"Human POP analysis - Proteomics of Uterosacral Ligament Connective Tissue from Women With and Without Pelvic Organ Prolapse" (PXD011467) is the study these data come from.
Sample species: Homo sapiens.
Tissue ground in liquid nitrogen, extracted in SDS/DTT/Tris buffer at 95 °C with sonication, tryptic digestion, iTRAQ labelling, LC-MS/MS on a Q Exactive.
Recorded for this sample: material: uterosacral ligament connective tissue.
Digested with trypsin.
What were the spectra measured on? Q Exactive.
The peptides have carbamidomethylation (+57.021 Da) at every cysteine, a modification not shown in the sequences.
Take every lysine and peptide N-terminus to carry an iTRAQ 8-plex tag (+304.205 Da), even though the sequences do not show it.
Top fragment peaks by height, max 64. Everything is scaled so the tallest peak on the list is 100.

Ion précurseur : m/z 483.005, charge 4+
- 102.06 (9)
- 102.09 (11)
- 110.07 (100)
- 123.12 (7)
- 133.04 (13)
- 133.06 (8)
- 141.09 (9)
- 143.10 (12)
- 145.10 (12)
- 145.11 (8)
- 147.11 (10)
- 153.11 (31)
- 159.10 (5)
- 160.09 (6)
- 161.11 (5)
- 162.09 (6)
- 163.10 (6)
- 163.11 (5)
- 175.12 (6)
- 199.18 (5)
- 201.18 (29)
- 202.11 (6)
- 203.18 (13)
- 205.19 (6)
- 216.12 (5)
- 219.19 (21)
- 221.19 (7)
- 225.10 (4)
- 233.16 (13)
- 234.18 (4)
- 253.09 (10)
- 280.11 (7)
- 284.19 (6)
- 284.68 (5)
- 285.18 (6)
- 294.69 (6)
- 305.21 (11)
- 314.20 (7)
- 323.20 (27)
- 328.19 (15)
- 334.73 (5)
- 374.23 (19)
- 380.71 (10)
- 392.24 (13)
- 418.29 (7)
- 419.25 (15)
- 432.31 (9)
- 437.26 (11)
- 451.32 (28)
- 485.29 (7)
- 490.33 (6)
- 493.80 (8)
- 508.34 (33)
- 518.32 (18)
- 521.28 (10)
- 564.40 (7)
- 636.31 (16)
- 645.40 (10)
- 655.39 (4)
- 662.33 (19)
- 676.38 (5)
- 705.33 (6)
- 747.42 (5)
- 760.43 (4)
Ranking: {"SEDCFILDHGK": 0.99}
Modified residues: only the fixed ones | Formula: C70[13C]14H133N21[15N]2O26S | Monoisotopic mass: 1927.9923 Da | Cleavages seen: 9 of 10
What each peak is:
  451.32 y_1
  508.34 y_2
  645.40 y_3
  323.20 y_3++
  760.43 y_4
  380.71 y_4++
  437.26 y_5++
  493.80 y_6++
  392.24 b_1
  521.28 b_2
  636.31 b_3
  490.33 y_2-H2O
  485.29 y_6-NH3++
  102.06 E immonium
  110.07 H immonium
  133.04 C(cam) immonium
  305.21 tag ion